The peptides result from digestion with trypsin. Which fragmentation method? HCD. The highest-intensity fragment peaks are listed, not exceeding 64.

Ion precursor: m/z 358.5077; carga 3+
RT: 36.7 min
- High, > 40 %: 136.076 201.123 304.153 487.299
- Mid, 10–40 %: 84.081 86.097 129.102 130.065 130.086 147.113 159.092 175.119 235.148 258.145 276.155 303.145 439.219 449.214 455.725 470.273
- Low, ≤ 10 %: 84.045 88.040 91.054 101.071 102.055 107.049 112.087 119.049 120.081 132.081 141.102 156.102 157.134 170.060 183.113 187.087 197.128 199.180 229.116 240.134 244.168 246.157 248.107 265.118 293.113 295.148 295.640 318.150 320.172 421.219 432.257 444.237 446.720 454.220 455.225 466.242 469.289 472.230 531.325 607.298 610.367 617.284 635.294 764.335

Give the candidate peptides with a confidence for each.
YREWYEK (confident)

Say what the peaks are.
84.045 is Imm-E-18; 84.081 is Imm-K-17; 102.055 is Imm-E; 112.087 is Imm-R-17; 129.102 is y1-18; 130.086 is y1-17; 136.076 is Imm-Y; 147.113 is y1; 159.092 is Imm-W; 258.145 is y2-18; 265.118 is int YE-28; 276.155 is y2; 293.113 is int YE; 303.145 is b2-17; 304.153 is y6^3; 318.150 is b4^2; 320.172 is b2; 421.219 is a3; 439.219 is y3; 446.720 is y6-18^2; 449.214 is b3; 454.220 is int REW-18; 455.725 is y6^2; 472.230 is int REW; 607.298 is a4; 617.284 is b4-18; 635.294 is b4